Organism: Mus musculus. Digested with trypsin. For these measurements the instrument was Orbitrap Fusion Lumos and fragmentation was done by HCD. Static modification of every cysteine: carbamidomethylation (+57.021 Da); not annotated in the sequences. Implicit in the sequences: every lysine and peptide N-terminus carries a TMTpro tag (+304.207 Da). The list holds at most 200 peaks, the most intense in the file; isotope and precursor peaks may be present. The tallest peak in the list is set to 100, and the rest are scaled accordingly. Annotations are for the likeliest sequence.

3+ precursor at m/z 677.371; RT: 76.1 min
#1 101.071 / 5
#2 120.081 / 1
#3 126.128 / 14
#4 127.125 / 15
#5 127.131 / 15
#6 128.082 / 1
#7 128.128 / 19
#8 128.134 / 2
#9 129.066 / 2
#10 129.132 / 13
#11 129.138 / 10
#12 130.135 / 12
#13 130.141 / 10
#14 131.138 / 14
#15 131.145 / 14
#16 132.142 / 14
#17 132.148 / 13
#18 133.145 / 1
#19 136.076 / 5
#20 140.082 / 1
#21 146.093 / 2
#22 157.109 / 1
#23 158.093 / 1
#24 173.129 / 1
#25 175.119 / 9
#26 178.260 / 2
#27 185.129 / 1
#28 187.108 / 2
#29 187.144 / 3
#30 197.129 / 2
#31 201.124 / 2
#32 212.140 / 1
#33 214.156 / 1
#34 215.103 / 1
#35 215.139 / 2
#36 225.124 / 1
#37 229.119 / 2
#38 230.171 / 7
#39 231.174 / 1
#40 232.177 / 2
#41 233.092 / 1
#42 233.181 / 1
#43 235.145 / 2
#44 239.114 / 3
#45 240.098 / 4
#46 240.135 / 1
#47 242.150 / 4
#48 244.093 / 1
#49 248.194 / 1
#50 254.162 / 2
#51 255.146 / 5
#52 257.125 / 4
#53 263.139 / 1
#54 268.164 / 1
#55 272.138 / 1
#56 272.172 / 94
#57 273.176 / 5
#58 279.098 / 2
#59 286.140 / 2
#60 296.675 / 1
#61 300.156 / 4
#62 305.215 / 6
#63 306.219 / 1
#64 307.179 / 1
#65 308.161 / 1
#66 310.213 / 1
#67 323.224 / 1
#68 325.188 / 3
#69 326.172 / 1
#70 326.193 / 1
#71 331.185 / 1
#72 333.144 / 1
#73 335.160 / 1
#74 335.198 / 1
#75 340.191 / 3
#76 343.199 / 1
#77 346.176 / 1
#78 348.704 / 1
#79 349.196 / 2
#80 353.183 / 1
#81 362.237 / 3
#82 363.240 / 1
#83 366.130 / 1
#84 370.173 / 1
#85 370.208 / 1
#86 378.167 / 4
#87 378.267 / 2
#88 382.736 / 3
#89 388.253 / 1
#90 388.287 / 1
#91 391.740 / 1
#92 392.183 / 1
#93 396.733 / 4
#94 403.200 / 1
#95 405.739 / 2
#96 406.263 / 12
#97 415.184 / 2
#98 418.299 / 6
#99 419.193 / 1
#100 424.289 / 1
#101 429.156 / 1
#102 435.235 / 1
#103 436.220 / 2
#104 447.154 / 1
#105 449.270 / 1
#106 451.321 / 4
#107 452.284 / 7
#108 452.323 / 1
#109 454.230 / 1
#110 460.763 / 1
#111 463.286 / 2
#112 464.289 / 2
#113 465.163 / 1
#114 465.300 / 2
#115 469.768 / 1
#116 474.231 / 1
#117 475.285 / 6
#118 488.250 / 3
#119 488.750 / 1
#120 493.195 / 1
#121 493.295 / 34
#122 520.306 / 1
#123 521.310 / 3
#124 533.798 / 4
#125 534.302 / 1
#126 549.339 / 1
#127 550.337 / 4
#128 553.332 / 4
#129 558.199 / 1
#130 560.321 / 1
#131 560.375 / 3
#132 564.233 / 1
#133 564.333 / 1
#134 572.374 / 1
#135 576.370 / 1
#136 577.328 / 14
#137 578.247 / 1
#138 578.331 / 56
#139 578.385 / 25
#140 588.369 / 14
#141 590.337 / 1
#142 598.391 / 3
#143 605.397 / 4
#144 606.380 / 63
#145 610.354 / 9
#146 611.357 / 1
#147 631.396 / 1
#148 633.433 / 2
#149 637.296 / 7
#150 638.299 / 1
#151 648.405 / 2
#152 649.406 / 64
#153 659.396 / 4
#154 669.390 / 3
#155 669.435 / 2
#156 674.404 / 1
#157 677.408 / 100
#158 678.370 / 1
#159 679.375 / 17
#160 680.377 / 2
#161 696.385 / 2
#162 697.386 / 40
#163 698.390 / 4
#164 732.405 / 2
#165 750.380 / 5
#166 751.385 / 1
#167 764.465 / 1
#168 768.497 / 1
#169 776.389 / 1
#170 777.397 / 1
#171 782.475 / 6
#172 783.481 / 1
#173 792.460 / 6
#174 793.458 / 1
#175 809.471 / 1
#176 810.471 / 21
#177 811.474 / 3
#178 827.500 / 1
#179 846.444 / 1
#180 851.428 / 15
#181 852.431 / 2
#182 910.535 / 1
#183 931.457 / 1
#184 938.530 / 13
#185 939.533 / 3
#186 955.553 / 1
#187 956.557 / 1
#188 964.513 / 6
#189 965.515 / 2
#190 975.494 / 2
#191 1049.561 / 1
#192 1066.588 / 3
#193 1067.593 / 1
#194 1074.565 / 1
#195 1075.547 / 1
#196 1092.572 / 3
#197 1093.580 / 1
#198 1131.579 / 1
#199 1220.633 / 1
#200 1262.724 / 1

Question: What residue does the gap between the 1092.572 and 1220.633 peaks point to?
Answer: Spacing 128.061 -> glutamine (Q), residue mass 128.059.

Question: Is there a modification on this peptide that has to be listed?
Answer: Nope.

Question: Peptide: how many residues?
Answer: 15 residues in total.

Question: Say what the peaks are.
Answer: 175.119 (y1 +R) | 272.172 (y2 +P) | 474.231 (y4 +SD) | 637.296 (y5 +Y) | 750.380 (y6 +I) | 851.428 (y7 +T) | 964.513 (y8 +L) | 1092.572 (y9 +Q) | 1220.633 (y10 +Q) | 452.284 (b1 +F) | 553.332 (b2 +T) | 610.354 (b3 +G) | 697.386 (b4 +S) | 810.471 (b5 +I) | 938.530 (b6 +Q) | 1066.588 (b7 +Q) | 157.109 (y1-H2O) | 158.093 (y1-NH3) | 254.162 (y2-H2O) | 255.146 (y2-NH3) | 370.173 (y3-NH3) | 1074.565 (y9-H2O) | 1075.547 (y9-NH3) | 679.375 (b4-H2O) | 792.460 (b5-H2O) | 1049.561 (b7-NH3) | 424.289 (a1) | 669.390 (a4) | 782.475 (a5) | 910.535 (a6) | 325.188 (internal QLT-H2O) | 343.199 (internal QLT) | 366.130 (internal YSD) | 370.208 (internal IQQ) | 101.071 (imm. Q) | 120.081 (imm. F) | 136.076 (imm. Y) | 305.215 (intact tag) | 126.128 (reporter) | 127.125 (reporter) | 127.131 (reporter) | 128.128 (reporter) | 128.134 (reporter) | 129.132 (reporter) | 129.138 (reporter) | 130.135 (reporter) | 130.141 (reporter) | 131.138 (reporter) | 131.145 (reporter) | 132.142 (reporter) | 132.148 (reporter) | 133.145 (reporter) | 273.176 (y2 isotope) | 306.219 (intact tag isotope) | 326.193 (internal QLT-H2O isotope) | 611.357 (b3 isotope) | 638.299 (y5 isotope) | 680.377 (b4-H2O isotope) | 698.390 (b4 isotope) | 751.385 (y6 isotope) | 783.481 (a5 isotope) | 793.458 (b5-H2O isotope) | 811.474 (b5 isotope) | 852.431 (y7 isotope) | 939.533 (b6 isotope) | 965.515 (y8 isotope) | 1067.593 (b7 isotope) | 1093.580 (y9 isotope)

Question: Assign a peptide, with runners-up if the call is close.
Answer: FTGSIQQLTIYSDPR (confidence 0.99)

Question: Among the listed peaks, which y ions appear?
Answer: y1, y2, y4, y5, y6, y7, y8, y9 and y10.

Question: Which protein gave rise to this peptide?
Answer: Collagen alpha-1(XV) chain (Col15a1, O35206), residues 215 to 229.

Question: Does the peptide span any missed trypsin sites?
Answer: Zero.

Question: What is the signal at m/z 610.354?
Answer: Peak at m/z 610.354, assigned b3: the first 3 residues (FTG), charge 1+.